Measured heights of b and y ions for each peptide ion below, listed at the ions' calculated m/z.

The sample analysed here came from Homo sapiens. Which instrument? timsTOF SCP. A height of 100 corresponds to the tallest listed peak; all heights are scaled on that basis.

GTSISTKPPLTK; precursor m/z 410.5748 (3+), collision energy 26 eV
(361.245,85.0) (y_3)
(436.266,52.6) (y_8(2+))
(458.297,48.1) (y_4)
(492.808,48.1) (y_9(2+))
(536.324,76.7) (y_10(2+))
(555.350,100.0) (y_5)
(683.445,62.4) (y_6)
(784.493,6.8) (y_7)
(871.525,33.8) (y_8)

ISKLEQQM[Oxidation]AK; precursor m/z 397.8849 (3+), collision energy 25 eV
(329.218,35.5) (b_3)
(365.185,100.0) (y_3)
(493.244,34.4) (y_4)
(539.782,9.7) (y_9(2+))
(621.302,63.4) (y_5)
(750.345,90.3) (y_6)
(863.429,69.9) (y_7)

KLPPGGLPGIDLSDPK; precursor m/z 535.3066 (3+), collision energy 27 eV
(244.166,29.3) (y_2)
(339.239,39.5) (b_3)
(446.225,73.9) (y_4)
(471.251,49.5) (y_9(2+))
(527.793,57.3) (y_10(2+))
(550.335,39.0) (b_6)
(556.303,60.1) (y_11(2+))
(559.309,38.5) (y_5)
(633.340,44.0) (y_13(2+))
(663.419,93.6) (b_7)
(674.336,42.7) (y_6)
(729.404,35.8) (b_15(2+))
(787.420,32.1) (y_7)
(817.493,13.8) (b_9)
(844.441,100.0) (y_8)
(941.494,21.6) (y_9)